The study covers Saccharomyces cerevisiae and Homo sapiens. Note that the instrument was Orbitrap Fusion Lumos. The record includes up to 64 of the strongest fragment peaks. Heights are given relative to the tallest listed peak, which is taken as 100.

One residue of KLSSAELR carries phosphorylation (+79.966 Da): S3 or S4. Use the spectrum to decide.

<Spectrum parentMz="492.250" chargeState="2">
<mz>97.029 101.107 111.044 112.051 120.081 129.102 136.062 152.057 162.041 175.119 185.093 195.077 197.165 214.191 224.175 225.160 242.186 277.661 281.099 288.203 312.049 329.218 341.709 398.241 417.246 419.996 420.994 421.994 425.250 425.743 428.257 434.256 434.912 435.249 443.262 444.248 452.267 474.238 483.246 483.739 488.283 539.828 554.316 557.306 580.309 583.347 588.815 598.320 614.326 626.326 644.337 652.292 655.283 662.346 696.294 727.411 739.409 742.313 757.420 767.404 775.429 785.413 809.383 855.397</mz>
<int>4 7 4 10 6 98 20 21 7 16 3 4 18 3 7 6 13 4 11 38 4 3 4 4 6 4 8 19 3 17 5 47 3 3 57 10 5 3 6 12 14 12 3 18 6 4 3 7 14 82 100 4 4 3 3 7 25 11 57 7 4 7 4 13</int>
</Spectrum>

The position is S4, as in KLSS[+79.9663]AELR. Checked against b3 at 329.218 and y5 at 655.283: S4 fits, no fit for S3.

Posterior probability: 99%
Interpreted peaks: y1 at 175.12, y2 at 288.20, y3 at 417.25, y4 at 488.28, y5 at 655.28, y6 at 742.31, y7 at 855.40, b2 at 242.19, b3 at 329.22, b6 at 696.29, b7 at 809.38, y5-H3PO4 at 557.31, y6-H3PO4 at 644.34, y7-H3PO4 at 757.42, b2-H2O at 224.18, b2-NH3 at 225.16, b4-H3PO4 at 398.24, b6-H3PO4 at 598.32, a1 at 101.11, a2 at 214.19, p-H3PO4²⁺ at 443.26, p-H2O²⁺ at 483.25, p-NH3²⁺ at 483.74